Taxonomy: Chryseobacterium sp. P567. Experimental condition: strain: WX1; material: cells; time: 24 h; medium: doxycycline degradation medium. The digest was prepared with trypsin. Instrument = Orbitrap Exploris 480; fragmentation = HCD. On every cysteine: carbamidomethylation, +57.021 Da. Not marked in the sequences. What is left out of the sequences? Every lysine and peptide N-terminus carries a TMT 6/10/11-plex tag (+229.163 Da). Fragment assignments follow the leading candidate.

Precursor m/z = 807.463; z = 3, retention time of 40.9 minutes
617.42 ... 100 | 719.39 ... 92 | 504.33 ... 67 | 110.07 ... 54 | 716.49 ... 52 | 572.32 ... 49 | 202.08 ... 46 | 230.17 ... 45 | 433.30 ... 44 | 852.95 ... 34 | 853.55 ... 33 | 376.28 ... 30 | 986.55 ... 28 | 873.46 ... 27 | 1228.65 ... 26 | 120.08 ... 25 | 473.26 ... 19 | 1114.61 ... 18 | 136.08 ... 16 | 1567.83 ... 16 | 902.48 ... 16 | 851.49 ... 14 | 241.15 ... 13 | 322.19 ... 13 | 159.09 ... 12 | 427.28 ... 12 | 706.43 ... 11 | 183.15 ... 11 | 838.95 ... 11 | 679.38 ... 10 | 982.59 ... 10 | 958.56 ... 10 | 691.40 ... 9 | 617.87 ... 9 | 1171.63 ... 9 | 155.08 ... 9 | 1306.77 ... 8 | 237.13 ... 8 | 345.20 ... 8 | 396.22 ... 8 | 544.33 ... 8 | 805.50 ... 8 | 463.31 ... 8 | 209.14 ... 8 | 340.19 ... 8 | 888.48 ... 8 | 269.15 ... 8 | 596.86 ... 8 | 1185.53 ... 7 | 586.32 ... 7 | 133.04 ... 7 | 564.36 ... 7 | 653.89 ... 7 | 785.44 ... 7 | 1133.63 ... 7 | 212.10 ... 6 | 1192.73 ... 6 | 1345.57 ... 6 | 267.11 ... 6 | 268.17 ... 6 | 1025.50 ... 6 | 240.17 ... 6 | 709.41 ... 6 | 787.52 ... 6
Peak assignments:
110.07 imm(H)
120.08 imm(F)
155.08 internal-PG
209.14 internal-HV-CO
212.10 internal-GGP
230.17 whole tag
237.13 internal-HV
267.11 internal-EH
268.17 internal-PGI
340.19 internal-PLE
345.20 b1
376.28 y1
396.22 internal-PGIQ
427.28 y6²⁺
433.30 y2
473.26 b3
504.33 y3
544.33 a4
572.32 b4
596.86 y9²⁺
617.42 y4
653.89 y11²⁺
691.40 a5
709.41 y12-NH3²⁺
716.49 y5
719.39 b5
851.49 y15²⁺
852.95 b15²⁺
853.55 y6
873.46 b7
902.48 b16²⁺
958.56 a8
982.59 y7
986.55 b8
1114.61 b9
1171.63 b10
1192.73 y9
1228.65 b11
1306.77 y11
1567.83 b14
Possible sequences: {"DGAVFPGIQGGPLEHVIAGK": "99%"}
Modified residues: only the fixed ones
Formula: C105[13C]8H180N26[15N]2O30
Intensity explained: 79%
Cleavages seen: 16 of 19
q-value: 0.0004
Cleavage: one end was not made by the enzyme
Order not shown by the fragments: G2-A3, P6-G7, P12-L13